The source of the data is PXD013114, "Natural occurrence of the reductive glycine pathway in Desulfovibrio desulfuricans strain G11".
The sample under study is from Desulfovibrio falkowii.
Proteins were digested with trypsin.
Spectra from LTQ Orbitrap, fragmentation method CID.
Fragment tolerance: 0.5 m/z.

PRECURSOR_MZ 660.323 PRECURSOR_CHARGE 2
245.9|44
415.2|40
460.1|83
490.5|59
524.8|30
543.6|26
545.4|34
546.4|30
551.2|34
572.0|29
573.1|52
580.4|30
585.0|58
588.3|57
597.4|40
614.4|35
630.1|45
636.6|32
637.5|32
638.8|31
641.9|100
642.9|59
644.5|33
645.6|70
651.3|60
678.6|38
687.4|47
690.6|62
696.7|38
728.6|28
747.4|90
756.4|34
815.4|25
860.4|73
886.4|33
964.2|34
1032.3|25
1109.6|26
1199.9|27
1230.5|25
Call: MNVDLGGSGSNLR
Estimated confidence: confident
Competing matches: none
Theoretical neutral mass: 1318.6299 Da
Intensity explained: 33%
Bond coverage: 6 of 12
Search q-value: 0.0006
Precursor neutral mass: 1318.631 Da
Order taken from the database: M1-N2, V3-D4, S8-N11, L12-R13
Assignments: 747.4 [y8], 460.1 [b4], 860.4 [y9], 690.6 [y7], 651.3 [parent-18^2], 573.1 [b5], 687.4 [b7], 630.1 [b6], 245.9 [b2], 1032.3 [b11]